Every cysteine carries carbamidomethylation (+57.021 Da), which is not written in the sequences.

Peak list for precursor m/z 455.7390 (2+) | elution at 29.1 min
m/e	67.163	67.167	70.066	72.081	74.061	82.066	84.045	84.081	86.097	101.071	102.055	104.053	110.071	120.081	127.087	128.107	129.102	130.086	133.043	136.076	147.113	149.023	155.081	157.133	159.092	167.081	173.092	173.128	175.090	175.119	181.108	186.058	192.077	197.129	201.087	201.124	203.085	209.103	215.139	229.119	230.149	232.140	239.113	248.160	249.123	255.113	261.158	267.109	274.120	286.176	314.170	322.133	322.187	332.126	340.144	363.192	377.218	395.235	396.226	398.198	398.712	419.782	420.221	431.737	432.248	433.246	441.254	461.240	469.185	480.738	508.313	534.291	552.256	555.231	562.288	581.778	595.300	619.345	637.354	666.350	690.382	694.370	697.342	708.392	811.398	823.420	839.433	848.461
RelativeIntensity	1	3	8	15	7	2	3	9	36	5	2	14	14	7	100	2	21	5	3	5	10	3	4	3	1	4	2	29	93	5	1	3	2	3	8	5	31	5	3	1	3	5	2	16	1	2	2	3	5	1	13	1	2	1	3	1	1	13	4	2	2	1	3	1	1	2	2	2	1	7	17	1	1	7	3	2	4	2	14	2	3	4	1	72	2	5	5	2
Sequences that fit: {"AMAELFTK": "99%"}
PTMs: none
Formula: C41H67N9O12S
Calculated mass: 909.4630 Da
Error: +0.5 ppm
Explained intensity: 56%
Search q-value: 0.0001
Source protein: U1-type domain-containing protein (NEZAVI_LOCUS6119, A0A9P0MDG5)
Taxon: Nezara viridula
Labelled peaks: 147.113: y1 | 248.160: y2 | 508.313: y4 | 637.354: y5 | 708.392: y6 | 839.433: y7 | 420.221: y7++ | 203.085: b2 | 274.120: b3 | 129.102: y1-H2O | 130.086: y1-NH3 | 230.149: y2-H2O | 377.218: y3-H2O | 619.345: y5-H2O | 690.382: y6-H2O | 175.090: a2 | 173.092: int(AE-CO) | 201.087: int(AE) | 249.123: int(FT) | 261.158: int(LF) | 314.170: int(AEL) | 332.126: int(MAE) | 461.240: int(AELF) | 74.061: immonium T | 84.045: immonium E-H2O | 84.081: immonium K-NH3 | 86.097: immonium L/I | 102.055: immonium E | 104.053: immonium M | 120.081: immonium F

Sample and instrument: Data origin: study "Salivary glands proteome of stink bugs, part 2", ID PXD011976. This sample is of Nezara viridula origin. Recorded for this sample: material: salivary glands; sex and stage: mature female; extract: soluble protein extract, trypsin digest. Enzymatic digestion was performed using trypsin. Run on Q Exactive Plus.